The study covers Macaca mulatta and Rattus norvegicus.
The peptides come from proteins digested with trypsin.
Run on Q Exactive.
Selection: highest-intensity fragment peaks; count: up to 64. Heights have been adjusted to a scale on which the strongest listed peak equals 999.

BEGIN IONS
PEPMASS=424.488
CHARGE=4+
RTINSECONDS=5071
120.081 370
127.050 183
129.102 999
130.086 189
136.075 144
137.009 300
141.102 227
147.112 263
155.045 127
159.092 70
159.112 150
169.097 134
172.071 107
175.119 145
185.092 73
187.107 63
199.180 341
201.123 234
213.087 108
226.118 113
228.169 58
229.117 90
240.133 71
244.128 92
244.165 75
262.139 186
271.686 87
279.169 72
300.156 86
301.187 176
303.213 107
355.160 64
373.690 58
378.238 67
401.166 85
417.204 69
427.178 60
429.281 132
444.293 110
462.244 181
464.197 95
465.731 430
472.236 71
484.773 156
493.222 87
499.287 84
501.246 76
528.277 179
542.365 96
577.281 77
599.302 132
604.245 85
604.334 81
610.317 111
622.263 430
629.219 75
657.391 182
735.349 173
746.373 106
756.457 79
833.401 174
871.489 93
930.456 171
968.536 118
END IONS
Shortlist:
- VEGDVKVPDVDIKGPK 0.90
Calculated monoisotopic mass: 1693.9251 Da
Share of listed intensity explained: 34%
Cleavages seen: 11 of 15
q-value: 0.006
Order not shown by the fragments: V1-E2, G3-D4, V5-V7
Explained peaks: y1-18 = 129.102 | y1-17 = 130.086 | y1 = 147.112 | a2 = 201.123 | b2 = 229.117 | y2 = 244.165 | y5^2 = 271.686 | y3 = 301.187 | b4 = 401.166 | int PDVD = 427.178 | y4 = 429.281 | y9^2 = 484.773 | y5 = 542.365 | b6-18 = 610.317 | y6 = 657.391 | y7 = 756.457 | y8 = 871.489 | y9 = 968.536